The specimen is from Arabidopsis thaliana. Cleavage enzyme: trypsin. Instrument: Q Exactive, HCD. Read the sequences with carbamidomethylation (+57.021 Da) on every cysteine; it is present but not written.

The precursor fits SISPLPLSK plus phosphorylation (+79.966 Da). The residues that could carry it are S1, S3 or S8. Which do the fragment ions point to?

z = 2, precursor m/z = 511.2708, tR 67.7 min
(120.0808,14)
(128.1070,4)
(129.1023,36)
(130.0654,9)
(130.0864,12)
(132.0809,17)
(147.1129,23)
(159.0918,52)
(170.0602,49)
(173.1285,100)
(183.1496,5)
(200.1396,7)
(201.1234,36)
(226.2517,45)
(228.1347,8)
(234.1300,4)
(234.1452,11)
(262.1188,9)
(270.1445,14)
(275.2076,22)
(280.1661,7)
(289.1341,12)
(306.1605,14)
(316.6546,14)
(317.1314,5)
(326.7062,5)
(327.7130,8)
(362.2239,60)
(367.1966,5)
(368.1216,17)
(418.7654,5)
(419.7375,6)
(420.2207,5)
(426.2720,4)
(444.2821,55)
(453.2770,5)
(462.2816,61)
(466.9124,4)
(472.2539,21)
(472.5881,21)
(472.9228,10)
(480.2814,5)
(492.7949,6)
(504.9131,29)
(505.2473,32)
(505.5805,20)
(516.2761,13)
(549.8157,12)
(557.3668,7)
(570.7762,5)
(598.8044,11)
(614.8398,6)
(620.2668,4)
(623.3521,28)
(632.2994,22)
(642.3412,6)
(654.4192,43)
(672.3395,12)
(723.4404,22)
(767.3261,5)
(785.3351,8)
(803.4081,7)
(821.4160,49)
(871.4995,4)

The evidence from b2 at 201.1234 and y7 at 821.4160 fits S3 and not S1. b3 at 368.1216, y4 at 444.2821 and y6 at 654.4192: consistent with S3, not with S8. S3 bears the modification, and the peptide is SIS[Phospho]PLPLSK.

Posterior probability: 0.99
Fragment annotation:
173.1285,a2
462.2816,p-H3PO4²⁺
362.2239,y7-H3PO4²⁺
444.2821,y4
821.4160,y7
654.4192,y6
201.1234,b2
129.1023,y1-H2O
147.1129,y1
723.4404,y7-H3PO4
368.1216,b3
270.1445,b3-H3PO4
130.0864,y1-NH3
234.1452,y2
327.7130,y6²⁺
557.3668,y5
803.4081,y7-H2O
418.7654,y8-H3PO4²⁺
480.2814,b5-H3PO4
367.1966,b4-H3PO4
426.2720,y4-H2O